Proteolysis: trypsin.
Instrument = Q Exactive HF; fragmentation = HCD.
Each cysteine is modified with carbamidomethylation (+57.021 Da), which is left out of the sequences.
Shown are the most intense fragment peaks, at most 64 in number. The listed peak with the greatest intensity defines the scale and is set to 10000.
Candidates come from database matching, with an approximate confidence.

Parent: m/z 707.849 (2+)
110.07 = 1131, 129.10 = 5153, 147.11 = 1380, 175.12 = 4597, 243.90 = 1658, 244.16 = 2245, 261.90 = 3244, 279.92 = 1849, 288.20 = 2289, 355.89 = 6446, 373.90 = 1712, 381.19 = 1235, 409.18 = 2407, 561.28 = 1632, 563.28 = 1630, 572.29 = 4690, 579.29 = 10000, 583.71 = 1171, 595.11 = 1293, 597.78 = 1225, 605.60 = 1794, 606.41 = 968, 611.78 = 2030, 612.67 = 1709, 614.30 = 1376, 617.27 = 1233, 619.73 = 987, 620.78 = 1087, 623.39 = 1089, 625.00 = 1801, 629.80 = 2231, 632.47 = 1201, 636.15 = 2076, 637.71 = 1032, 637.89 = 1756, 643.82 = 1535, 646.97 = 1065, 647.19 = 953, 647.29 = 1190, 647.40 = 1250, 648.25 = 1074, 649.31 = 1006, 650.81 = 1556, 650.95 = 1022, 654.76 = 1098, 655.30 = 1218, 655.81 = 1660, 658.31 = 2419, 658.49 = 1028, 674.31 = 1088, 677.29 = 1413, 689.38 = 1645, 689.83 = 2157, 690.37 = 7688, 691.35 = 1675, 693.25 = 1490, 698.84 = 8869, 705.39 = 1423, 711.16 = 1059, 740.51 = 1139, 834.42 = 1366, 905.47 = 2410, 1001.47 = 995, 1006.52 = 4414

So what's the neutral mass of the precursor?
1413.683 Da, found by subtracting 1.00728 from the m/z and multiplying the difference by 2.

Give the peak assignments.
147.11 [y1], 705.39 [y7], 834.42 [y8], 905.47 [y9], 1006.52 [y10], 572.29 [y11++], 629.80 [y12++], 658.31 [y13++], 409.18 [b4], 649.31 [y13-H2O++], 129.10 [a2], 381.19 [a4], 698.84 [parent-H2O++], 110.07 [H immonium]

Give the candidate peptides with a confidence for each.
VGN[+0.9840]HTAEGTGTNKK, high

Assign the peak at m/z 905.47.
The peak at m/z 905.47 is the ion y9, which here means the last 9 residues (AEGTGTNKK), charge 1+.

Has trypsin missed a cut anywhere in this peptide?
Yes, 1: after K13.

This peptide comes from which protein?
Double-stranded RNA-binding protein Staufen homolog 1 (STAU1, O95793), residues 325 to 338.